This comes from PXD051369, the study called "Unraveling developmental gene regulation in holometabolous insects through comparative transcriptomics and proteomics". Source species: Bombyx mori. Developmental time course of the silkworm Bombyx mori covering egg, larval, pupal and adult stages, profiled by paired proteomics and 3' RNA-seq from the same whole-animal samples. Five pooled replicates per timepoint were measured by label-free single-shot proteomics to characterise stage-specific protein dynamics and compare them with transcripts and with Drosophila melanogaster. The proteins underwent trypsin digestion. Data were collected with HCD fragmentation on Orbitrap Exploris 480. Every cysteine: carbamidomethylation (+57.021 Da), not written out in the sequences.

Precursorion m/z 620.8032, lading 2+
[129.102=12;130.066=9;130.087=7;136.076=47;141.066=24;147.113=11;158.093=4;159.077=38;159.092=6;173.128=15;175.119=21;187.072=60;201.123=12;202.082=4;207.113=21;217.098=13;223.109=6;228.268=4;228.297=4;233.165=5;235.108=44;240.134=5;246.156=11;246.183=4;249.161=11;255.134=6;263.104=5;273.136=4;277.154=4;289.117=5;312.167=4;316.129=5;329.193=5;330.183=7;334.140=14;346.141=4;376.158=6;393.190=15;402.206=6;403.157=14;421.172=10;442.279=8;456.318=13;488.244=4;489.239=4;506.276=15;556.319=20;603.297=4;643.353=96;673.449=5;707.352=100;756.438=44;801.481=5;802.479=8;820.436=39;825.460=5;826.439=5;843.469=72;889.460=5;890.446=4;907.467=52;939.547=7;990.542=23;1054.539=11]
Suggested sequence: GEFSLSNLM[+15.9949]AR (near certain)
Calculated mass: 1239.5918 Da
Precursor mass error: +0.1 ppm
Bonds covered: 8 of 10
Measured neutral mass: 1239.592 Da
Matched peaks: y1-NH3 at 158.093; a2 at 159.077; int SL-CO at 173.128; y1 at 175.119; b2 at 187.072; int SL at 201.123; int SN at 202.082; int FS-CO at 207.113; int FS-H2O at 217.098; int FS at 235.108; y2 at 246.156; b3-H2O at 316.129; y3-CH4SO at 329.193; b3 at 334.140; y3 at 393.190; y7-NH3++ at 402.206; b4-H2O at 403.157; b4 at 421.172; y4-CH4SO at 442.279; y4 at 506.276; y5-CH4SO at 556.319; y5-NH3 at 603.297; y6-CH4SO at 643.353; y6 at 707.352; y7-CH4SO at 756.438; y7 at 820.436; y8-CH4SO at 843.469; y8-H2O at 889.460; y8-NH3 at 890.446; y8 at 907.467; y9-CH4SO at 990.542; y9 at 1054.539